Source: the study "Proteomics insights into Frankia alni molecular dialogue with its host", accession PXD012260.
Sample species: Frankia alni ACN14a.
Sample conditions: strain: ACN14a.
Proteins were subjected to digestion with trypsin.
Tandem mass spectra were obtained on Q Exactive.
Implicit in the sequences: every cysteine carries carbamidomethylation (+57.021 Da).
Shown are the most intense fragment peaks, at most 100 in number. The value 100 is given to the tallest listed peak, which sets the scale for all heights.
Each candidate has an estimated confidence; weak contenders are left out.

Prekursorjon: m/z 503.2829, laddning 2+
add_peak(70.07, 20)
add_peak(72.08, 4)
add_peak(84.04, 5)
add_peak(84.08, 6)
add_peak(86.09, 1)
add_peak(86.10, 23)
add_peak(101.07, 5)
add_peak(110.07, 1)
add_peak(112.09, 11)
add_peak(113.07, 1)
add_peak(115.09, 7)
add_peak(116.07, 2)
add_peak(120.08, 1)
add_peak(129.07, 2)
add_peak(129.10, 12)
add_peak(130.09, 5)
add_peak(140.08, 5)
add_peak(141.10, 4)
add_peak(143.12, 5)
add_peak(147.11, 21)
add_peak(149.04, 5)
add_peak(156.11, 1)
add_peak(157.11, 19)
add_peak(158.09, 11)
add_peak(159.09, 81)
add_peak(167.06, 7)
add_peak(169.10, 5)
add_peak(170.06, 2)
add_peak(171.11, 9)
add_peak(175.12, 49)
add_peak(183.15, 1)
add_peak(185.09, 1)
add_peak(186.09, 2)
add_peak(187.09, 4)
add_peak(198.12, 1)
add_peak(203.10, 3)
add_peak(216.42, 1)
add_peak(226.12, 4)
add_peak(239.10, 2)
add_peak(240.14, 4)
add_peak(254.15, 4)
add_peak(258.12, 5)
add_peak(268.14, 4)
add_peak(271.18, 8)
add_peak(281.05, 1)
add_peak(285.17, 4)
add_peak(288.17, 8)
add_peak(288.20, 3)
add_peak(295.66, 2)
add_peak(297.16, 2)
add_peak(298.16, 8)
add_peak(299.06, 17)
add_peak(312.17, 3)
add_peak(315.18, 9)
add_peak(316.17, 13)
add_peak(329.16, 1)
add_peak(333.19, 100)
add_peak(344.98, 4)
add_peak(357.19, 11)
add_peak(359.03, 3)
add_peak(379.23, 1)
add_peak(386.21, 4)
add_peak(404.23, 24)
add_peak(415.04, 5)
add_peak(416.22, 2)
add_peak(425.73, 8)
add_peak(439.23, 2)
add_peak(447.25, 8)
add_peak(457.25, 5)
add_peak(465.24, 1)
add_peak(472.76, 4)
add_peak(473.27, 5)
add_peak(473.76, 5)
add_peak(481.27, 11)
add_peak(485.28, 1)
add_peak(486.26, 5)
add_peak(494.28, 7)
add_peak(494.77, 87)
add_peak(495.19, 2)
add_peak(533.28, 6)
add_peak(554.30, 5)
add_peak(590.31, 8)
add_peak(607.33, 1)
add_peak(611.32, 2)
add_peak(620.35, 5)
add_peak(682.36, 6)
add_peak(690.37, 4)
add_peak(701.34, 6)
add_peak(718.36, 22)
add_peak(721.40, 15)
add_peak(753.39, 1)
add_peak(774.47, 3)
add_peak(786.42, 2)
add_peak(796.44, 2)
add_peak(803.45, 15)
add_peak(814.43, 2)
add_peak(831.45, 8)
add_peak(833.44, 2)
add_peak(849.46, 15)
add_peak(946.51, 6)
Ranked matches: {"RQTFGQIR": "near certain, 99%"}
Chemical formula: C43H72N16O12
Intensity explained: 40%
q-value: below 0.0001
Residues whose order the peaks leave open: none
Interpreted peaks:
175.12  y1
288.20  y2
473.27  y4
620.35  y5
721.40  y6
849.46  y7
285.17  b2
386.21  b3
533.28  b4
590.31  b5
295.66  b5++
718.36  b6
831.45  b7
416.22  b7++
157.11  y1-H2O
158.09  y1-NH3
271.18  y2-NH3
268.14  b2-NH3
701.34  b6-NH3
814.43  b7-NH3
690.37  a6
803.45  a7
494.28  prec-H2O++
494.77  prec-NH3++
84.04  immonium Q-NH3
86.10  immonium L/I
101.07  immonium Q
112.09  immonium R-NH3
120.08  immonium F